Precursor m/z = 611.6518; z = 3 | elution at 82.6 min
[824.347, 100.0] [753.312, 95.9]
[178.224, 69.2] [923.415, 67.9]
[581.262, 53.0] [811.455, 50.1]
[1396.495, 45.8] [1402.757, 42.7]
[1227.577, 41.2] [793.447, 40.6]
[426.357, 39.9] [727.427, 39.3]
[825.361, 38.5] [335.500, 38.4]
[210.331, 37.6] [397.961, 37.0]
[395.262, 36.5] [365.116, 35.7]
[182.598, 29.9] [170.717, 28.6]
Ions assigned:
y5	581.262
y7	753.312
y8	824.347
y9	923.415
b8	811.455
b8-18	793.447
Candidate: EALLELAAVVAGDFGSDR 90%
Modified residues: none; Theoretical neutral mass: 1831.9316 Da; Cleavages seen: 5 of 17; Protein match: ATPases involved in chromosome partitioning (MSMEI_0949, I7G4I1); Organism: Mycolicibacterium smegmatis; Neutral mass: 1831.934 Da; Order taken from the database: E1-A8, G12-D13, F14-R18

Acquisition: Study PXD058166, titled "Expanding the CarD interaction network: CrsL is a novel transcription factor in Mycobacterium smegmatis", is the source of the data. Sample species: Mycolicibacterium smegmatis. Conditions of this sample: material: cells; genotype: ApeB-FLAG; treatment: anhydrotetracycline induction; dose: 10 ng/mL anhydrotetracycline; time: stationary phase (24 h); medium: Middlebrook 7H9 with 0.2% glycerol and 0.05% Tween 80; extract: anti-FLAG immunoprecipitation eluate. The sample was digested using trypsin. Measured on Orbitrap Fusion Lumos (HCD).